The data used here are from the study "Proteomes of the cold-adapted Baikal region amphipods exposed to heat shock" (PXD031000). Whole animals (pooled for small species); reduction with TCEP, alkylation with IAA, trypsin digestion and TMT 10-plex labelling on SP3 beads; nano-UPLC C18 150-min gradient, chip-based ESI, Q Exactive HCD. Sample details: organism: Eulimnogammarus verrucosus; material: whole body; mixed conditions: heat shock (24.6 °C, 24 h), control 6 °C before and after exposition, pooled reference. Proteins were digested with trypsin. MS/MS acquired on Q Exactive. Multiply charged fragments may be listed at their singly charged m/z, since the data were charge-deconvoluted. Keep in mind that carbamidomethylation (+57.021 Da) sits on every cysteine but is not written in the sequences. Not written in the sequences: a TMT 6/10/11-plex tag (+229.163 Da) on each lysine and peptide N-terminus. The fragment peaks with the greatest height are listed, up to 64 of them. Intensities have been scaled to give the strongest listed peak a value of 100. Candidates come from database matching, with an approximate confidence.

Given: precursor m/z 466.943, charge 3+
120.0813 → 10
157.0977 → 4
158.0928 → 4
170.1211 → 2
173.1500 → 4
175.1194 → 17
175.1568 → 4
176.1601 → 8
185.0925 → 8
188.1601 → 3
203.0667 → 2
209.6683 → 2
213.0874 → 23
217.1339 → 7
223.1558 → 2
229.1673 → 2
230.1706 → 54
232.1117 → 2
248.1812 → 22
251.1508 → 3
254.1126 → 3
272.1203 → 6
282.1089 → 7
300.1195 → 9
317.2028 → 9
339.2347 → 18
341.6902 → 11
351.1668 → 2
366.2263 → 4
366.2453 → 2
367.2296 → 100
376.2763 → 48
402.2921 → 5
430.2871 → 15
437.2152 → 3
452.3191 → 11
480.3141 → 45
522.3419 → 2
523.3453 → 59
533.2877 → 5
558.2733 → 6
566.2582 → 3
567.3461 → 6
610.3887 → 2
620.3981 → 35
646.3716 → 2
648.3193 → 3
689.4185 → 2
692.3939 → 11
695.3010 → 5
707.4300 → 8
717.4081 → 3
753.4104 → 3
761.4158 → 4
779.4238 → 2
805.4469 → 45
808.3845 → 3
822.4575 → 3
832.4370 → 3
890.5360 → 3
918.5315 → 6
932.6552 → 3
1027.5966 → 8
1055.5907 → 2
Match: HIPDSPFK (0.99)
PTMs: only the fixed ones | Share of listed intensity explained: 64% | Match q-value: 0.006 | Measured neutral mass: 1397.807 Da | Stretches of unproven order: none
Ion assignments:
- F immonium, 120.08
- int SP-CO, 157.10
- int SP, 185.09
- int DS, 203.07
- int PD, 213.09
- whole tag, 230.17
- int PDS-H2O, 282.11
- int PDS, 300.12
- a1+, 339.23
- b1+, 367.23
- y1+, 376.28
- a2+, 452.32
- b2+, 480.31
- y2+, 523.35
- y3+, 620.40
- y4-H2O+, 689.42
- b4+, 692.39
- y4+, 707.43
- b5-H2O+, 761.42
- b5+, 779.42
- y5+, 822.46